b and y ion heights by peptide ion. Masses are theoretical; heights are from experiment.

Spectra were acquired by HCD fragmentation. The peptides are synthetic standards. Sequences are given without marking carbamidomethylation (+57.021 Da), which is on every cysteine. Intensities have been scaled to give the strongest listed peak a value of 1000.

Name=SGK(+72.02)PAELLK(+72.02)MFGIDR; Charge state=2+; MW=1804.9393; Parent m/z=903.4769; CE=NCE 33
mass,Intensity,Annotation
145.061,32,b2
175.119,115,y1
290.146,38,y2
345.177,505,b3
403.230,18,y3
442.230,11,b4
460.251,126,y4
513.267,16,b5
607.320,130,y5
642.309,20,b6
731.392,73,y12^2
738.360,208,y6
755.393,23,b7
831.450,17,y13^2
868.477,14,b8
938.476,289,y7
1051.560,279,y8
1068.594,8,b9
1164.645,228,y9
1293.687,165,y10
1364.724,129,y11
1461.777,1000,y12

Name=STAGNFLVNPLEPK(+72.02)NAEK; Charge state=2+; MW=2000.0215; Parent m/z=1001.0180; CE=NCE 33
mass,Intensity,Annotation
147.113,312,y1
347.193,42,y3
461.235,146,y4
578.257,127,b6
691.341,68,b7
758.404,1000,y6
887.447,145,y7
957.502,882,y17^2
1000.531,52,y8
1097.584,359,y9
1211.627,190,y10
1310.695,69,y11

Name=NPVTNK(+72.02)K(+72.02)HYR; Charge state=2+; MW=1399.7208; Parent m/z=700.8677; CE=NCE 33
mass,Intensity,Annotation
175.119,101,y1
212.103,145,b2
311.171,207,b3
338.182,167,y2
412.219,38,b4
438.240,14,y5^2
475.241,181,y3
495.262,39,y6^2
526.262,14,b5
545.786,151,y7^2
595.320,71,y8^2
643.846,280,y9^2
675.357,190,y4
726.378,19,b6
875.473,158,y5
926.494,9,b7
989.516,324,y6
1063.553,18,b8
1090.564,1000,y7
1189.632,189,y8
1226.616,9,b9
1286.685,11,y9

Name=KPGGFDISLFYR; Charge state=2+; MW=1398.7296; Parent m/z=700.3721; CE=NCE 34
mass,Intensity,Annotation
175.119,370,y1
226.155,161,b2
283.176,23,b3
338.182,56,y2
340.198,16,b4
485.251,70,y3
487.266,25,b5
559.287,24,y9^2
598.335,56,y4
602.293,56,b6
636.325,288,y11^2
685.367,268,y5
715.377,21,b7
798.451,392,y6
802.409,14,b8
913.478,208,y7
915.493,68,b9
1060.546,93,y8
1062.562,50,b10
1117.568,254,y9
1174.589,723,y10
1225.625,21,b11
1271.642,1000,y11

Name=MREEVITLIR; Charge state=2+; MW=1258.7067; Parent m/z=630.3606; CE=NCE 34
mass,Intensity,Annotation
175.119,1000,y1
288.149,105,b2
288.203,125,y2
401.287,38,y3
417.191,31,b3
502.335,124,y4
546.234,145,b4
564.840,36,y9^2
615.419,204,y5
645.302,126,b5
714.487,232,y6
758.387,149,b6
843.530,229,y7
859.434,422,b7
972.518,318,b8
972.572,302,y8
1085.602,265,b9

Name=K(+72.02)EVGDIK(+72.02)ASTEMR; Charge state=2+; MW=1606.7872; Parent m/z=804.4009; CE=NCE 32
mass,Intensity,Annotation
175.119,255,y1
306.159,190,y2
330.166,1000,b2
429.234,444,b3
435.202,77,y3
447.721,9,y7^2
486.256,66,b4
504.263,16,y8^2
536.250,125,y4
587.304,4,b10^2
590.287,19,y10^2
601.283,132,b5
623.282,286,y5
639.822,28,y11^2
694.319,547,y6
704.343,25,y12^2
714.367,50,b6
717.345,5,b12^2
894.435,531,y7
914.483,34,b7
985.520,5,b8
1007.519,313,y8
1072.552,3,b9
1122.546,114,y9
1173.600,4,b10
1179.567,810,y10
1278.636,735,y11
1407.678,99,y12